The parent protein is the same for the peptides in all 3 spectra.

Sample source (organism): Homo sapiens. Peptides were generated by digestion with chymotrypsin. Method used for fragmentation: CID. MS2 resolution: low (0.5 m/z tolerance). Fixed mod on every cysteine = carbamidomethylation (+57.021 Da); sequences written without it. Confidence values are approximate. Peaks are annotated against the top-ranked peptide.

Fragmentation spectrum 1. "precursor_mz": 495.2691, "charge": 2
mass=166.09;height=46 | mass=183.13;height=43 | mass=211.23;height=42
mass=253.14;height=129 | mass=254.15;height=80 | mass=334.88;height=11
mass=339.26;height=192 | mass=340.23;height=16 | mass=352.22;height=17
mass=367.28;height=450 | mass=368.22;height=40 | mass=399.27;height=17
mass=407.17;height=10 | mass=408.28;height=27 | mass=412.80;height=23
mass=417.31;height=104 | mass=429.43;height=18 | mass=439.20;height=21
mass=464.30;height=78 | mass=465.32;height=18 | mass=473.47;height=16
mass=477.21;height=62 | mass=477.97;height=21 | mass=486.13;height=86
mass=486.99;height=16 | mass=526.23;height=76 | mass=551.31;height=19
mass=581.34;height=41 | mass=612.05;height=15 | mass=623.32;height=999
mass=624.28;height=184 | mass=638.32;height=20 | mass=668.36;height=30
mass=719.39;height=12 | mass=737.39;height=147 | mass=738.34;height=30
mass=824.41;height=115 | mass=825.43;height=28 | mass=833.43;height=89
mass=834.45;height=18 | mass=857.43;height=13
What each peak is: 166.09 -> y(1) +F, 253.14 -> y(2) +S, 352.22 -> y(3) +V, 439.20 -> y(4) +S, 526.23 -> y(5) +S, 623.32 -> y(6) +P, 833.43 -> y(8) +PL, 254.15 -> b(3) +GVP, 367.28 -> b(4) +L, 464.30 -> b(5) +P, 551.31 -> b(6) +S, 638.32 -> b(7) +S, 737.39 -> b(8) +V, 824.41 -> b(9) +S, 339.26 -> a(4), 486.13 -> parent-H2O(2+), 368.22 -> b(4) iso1, 465.32 -> b(5) iso1, 624.28 -> y(6) iso1, 738.34 -> b(8) iso1, 825.43 -> b(9) iso1, 834.45 -> y(8) iso1
Best match: GVPLPSSVSF [firm]

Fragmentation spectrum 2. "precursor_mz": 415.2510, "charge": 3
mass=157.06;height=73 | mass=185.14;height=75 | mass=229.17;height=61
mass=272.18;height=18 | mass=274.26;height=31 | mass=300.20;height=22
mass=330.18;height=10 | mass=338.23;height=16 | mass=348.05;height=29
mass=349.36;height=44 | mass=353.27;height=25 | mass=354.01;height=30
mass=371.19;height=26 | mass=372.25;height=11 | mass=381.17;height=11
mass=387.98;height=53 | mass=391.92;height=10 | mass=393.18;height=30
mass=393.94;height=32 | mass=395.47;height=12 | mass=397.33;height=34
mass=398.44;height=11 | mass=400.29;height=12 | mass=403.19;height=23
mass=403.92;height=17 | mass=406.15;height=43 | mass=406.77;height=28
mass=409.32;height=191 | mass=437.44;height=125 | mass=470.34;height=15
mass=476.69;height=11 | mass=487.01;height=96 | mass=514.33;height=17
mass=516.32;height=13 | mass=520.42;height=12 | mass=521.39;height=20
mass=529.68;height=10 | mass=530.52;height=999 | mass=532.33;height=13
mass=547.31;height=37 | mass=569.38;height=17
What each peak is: 547.31 -> y(5), 274.26 -> y(5)(2+), 387.98 -> y(7)(2+) +VK, 437.44 -> y(8)(2+) +V, 487.01 -> y(9)(2+) +V, 530.52 -> y(10)(2+) +S, 185.14 -> b(2) +AI, 371.19 -> b(4) +SV, 349.36 -> b(7)(2+) +VVK, 353.27 -> b(4)-H2O, 409.32 -> parent-H2O(3+)
Best match: AISVVVKPSSTR [firm]

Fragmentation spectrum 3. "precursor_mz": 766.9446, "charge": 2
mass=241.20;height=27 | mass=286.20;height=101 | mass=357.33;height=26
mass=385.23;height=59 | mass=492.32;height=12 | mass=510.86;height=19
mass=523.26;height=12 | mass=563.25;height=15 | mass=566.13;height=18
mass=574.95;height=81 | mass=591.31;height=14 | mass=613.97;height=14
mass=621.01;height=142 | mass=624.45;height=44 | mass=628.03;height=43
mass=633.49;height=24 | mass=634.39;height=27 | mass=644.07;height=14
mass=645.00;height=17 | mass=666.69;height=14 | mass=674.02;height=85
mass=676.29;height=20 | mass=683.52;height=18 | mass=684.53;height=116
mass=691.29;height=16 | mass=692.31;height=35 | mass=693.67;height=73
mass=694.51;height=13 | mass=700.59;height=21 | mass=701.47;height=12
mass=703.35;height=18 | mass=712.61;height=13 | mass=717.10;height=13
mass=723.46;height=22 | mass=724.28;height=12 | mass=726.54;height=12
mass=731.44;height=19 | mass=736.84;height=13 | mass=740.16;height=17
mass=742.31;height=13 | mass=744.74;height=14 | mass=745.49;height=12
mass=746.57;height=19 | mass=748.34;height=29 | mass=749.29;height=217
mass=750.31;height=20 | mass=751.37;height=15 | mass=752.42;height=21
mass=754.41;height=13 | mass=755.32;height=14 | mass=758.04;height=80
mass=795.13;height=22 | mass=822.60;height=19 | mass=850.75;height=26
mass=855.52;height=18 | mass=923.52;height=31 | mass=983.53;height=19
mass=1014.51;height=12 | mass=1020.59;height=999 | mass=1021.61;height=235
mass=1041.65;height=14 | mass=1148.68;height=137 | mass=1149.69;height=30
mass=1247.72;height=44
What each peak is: 749.29 -> y(7), 923.52 -> y(9) +SS, 1020.59 -> y(10) +P, 1148.68 -> y(11) +K, 574.95 -> y(11)(2+), 1247.72 -> y(12) +V, 624.45 -> y(12)(2+), 674.02 -> y(13)(2+) +V, 723.46 -> y(14)(2+) +V, 286.20 -> b(3) +SVV, 385.23 -> b(4) +V, 628.03 -> b(13)(2+), 684.53 -> b(14)(2+) +L, 357.33 -> a(4), 758.04 -> parent-H2O(2+), 750.31 -> y(7) iso1, 1021.61 -> y(10) iso1, 1149.69 -> y(11) iso1
Best match: SVVVKPSSTRGGVLF [firm]

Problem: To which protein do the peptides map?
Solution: Collagen alpha-1(XV) chain (COL15A1, P39059).

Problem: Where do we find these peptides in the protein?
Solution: GVPLPSSVSF (48-57), AISVVVKPSSTR (92-103), SVVVKPSSTRGGVLF (94-108).

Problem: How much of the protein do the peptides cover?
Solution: Out of 1388 residues, 27; that is 2%.